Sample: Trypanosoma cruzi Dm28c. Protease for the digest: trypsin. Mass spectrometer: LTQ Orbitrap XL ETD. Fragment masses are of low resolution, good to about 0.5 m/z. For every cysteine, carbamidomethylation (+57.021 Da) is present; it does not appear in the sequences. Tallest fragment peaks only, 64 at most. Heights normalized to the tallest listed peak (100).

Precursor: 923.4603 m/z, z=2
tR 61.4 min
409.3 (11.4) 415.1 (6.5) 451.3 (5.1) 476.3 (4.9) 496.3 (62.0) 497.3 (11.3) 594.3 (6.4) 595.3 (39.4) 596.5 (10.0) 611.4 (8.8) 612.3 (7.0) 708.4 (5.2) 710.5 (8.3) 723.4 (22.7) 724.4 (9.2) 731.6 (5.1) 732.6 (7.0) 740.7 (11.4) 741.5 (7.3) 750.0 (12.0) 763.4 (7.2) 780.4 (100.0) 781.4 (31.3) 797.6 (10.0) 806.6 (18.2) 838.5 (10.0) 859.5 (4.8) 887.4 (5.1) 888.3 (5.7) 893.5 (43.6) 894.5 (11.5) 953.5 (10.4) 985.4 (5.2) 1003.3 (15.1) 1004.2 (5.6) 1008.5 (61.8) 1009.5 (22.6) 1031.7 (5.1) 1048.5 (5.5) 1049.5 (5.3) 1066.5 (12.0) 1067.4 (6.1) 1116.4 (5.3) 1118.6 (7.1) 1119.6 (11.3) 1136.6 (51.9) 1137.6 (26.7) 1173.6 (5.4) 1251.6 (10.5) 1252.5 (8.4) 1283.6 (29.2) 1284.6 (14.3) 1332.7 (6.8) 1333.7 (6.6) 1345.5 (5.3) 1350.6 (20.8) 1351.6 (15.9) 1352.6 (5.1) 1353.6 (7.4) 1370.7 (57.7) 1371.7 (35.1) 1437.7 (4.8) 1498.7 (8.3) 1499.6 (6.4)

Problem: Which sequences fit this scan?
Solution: YALQSFQDLGQVSFSR
Probability correct: 0.99

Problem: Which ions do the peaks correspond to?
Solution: 409.3 = y3, 496.3 = y4, 595.3 = y5, 723.4 = y6, 780.4 = y7, 893.5 = y8, 1008.5 = y9, 1136.6 = y10, 1283.6 = y11, 1370.7 = y12, 1498.7 = y13, 750.0 = y13^2, 806.6 = y14^2, 476.3 = b4, 710.5 = b6, 838.5 = b7, 953.5 = b8, 1066.5 = b9, 1251.6 = b11, 1350.6 = b12, 1437.7 = b13, 763.4 = y7-NH3, 1118.6 = y10-H2O, 1119.6 = y10-NH3, 1353.6 = y12-NH3, 797.6 = y14-H2O^2, 1048.5 = b9-H2O, 1332.7 = b12-H2O, 497.3 = y4 M+1, 596.5 = y5 M+1, 724.4 = y6 M+1, 781.4 = y7 M+1, 894.5 = y8 M+1, 1009.5 = y9 M+1, 1067.4 = b9 M+1, 1137.6 = y10 M+1, 1252.5 = b11 M+1, 1284.6 = y11 M+1, 1351.6 = b12 M+1, 1371.7 = y12 M+1, 1499.6 = y13 M+1

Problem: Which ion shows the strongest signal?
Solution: The annotation at m/z 780.4 is y7, which stands for the last 7 residues (GQVSFSR), charge 1+.

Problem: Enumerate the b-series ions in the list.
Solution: b4, b6, b7, b8, b9, b11, b12 and b13.